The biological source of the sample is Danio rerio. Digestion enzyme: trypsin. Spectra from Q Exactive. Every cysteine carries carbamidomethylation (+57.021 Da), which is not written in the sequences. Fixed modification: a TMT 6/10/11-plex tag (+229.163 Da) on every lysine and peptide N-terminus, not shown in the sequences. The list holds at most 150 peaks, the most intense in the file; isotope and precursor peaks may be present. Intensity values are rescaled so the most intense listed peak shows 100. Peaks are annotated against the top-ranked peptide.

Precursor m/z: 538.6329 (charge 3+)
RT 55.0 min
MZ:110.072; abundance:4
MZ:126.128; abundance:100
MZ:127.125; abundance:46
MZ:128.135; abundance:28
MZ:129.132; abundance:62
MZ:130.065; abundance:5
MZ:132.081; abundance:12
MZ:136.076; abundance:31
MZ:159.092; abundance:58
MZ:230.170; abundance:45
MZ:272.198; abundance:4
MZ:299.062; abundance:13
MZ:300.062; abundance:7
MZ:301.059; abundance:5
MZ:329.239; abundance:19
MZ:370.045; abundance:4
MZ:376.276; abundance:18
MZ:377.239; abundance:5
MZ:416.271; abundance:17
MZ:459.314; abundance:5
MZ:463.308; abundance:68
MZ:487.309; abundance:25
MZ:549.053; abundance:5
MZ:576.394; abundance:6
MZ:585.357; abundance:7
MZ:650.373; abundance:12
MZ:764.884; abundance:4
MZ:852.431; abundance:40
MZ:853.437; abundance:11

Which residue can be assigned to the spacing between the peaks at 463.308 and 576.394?
The distance between the peaks is 113.086, which fits the residue mass of leucine or isoleucine (L/I), 113.084.

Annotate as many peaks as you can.
376.28: y1, 463.31: y2, 576.39: y3, 329.24: b1, 416.27: b2, 487.31: b3, 650.37: b4, 852.43: b6, 459.31: a3, 136.08: imm(Y), 159.09: imm(W), 230.17: cleaved tag, 126.13: reporter, 127.13: reporter, 128.14: reporter, 129.13: reporter, 853.44: b6 isotope

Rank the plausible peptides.
1. VSAYSDWISK [99%]

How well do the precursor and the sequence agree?
m/z (calc) = 538.6362; error = -6.1 ppm.

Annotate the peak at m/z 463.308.
m/z 463.308 is due to y2, that is, the last 2 residues (SK), charge 1+.

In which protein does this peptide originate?
pancreatic elastase II (ela2l, Q7SZ51), residues 253 to 262.

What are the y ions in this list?
y1, y2 and y3.